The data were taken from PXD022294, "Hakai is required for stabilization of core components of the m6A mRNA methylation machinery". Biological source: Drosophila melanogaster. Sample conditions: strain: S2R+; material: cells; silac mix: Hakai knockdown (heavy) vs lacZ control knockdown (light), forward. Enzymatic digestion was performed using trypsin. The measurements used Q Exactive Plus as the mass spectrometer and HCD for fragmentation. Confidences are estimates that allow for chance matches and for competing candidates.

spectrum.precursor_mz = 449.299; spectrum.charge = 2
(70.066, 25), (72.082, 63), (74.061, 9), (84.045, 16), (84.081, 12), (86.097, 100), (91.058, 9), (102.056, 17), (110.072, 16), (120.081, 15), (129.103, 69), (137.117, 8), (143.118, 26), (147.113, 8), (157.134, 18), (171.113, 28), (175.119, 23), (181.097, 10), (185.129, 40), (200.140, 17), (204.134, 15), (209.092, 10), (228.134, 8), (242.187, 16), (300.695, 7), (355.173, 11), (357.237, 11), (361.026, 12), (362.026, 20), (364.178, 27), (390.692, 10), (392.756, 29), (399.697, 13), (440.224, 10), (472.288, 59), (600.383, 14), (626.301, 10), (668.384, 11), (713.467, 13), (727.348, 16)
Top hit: IALKPTVR (99%)
Modifications: none | Calculated mass: 896.5807 Da | Matched intensity: 53% | Bonds covered: 5 of 7 | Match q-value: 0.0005 | Protein's organism: Drosophila melanogaster | Measured neutral mass: 896.583 Da
Fragment ions:
y_1 175.12
y_4 472.29
y_5 600.38
y_5++ 300.70
y_6 713.47
y_6++ 357.24
y_7++ 392.76
b_2 185.13
y_4-NH3++ 228.13
a_2 157.13
int. LK 242.19
imm P 70.07
imm V 72.08
imm T 74.06
imm K-NH3 84.08
imm L/I 86.10